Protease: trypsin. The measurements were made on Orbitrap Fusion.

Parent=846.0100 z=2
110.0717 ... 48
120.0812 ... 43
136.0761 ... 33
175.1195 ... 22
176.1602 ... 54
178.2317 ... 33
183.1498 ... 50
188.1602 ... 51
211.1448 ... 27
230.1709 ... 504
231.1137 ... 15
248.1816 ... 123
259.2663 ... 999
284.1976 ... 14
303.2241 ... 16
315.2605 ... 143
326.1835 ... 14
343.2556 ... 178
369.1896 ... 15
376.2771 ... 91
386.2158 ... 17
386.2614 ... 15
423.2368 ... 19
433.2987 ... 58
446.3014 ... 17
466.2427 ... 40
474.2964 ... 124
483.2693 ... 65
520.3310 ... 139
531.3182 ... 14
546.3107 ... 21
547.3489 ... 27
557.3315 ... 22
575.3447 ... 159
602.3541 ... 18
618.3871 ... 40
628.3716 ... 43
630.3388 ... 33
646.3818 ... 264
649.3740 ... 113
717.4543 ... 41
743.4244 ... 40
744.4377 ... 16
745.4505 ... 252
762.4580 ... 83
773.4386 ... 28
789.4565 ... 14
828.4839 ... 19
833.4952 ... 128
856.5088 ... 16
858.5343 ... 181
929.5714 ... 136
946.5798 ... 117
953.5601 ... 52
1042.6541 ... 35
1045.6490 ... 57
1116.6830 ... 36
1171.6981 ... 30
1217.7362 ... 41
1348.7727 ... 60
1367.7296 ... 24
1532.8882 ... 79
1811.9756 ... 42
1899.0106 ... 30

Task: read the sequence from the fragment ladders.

In neutral form, the 2+ precursor at m/z 846.0100 has a mass of 1690.005 Da.

y series read C-terminus first; origin at water plus a proton (19.018):
y1 376.2771: +357.2593 = K(+229.16)
y2 433.2987: +57.0216 = G
y3 520.3310: +87.0323 = S
y4 649.3740: +129.0430 = E
y5 762.4580: +113.0840 = L/I
y6 833.4952: +71.0372 = A
y7 946.5798: +113.0846 = L/I
y8 1045.6490: +99.0692 = V
y9 1116.6830: +71.0340 = A
y10 1217.7362: +101.0532 = T
y11 1348.7727: +131.0365 = M
Gap between the last y ion and the whole peptide (MH+): 342.24 = L/I with the terminal +229.16

b series, read from the N-terminus, starting from a proton (1.007):
b1 343.2556: +342.2483 = L/I with the terminal +229.16
b2 474.2964: +131.0408 = M
b3 575.3447: +101.0483 = T
b4 646.3818: +71.0371 = A
b5 745.4505: +99.0687 = V
b6 858.5343: +113.0838 = L/I
b7 929.5714: +71.0371 = A
b8 1042.6541: +113.0827 = L/I
b9 1171.6981: +129.0440 = E
MH+ - H2O - last b ion: 501.30 = residues not identified by this step

Peptide: [TMT6plex]-IMTAVLAIESGK[TMT6plex] | calculated mass: 1690.010 Da. The mass differences alone cannot distinguish L from I.

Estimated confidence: 99%
Fragment annotation:
mz,ion
230.1709,cleaved tag
284.1976,int(AVL)
315.2605,a1
343.2556,b1
376.2771,y1
433.2987,y2
446.3014,a2
474.2964,b2
520.3310,y3
547.3489,a3
557.3315,b3-18
575.3447,b3
618.3871,a4
628.3716,b4-18
646.3818,b4
649.3740,y4
717.4543,a5
745.4505,b5
762.4580,y5
833.4952,y6
858.5343,b6
929.5714,b7
946.5798,y7
1042.6541,b8
1045.6490,y8
1116.6830,y9
1171.6981,b9
1217.7362,y10
1348.7727,y11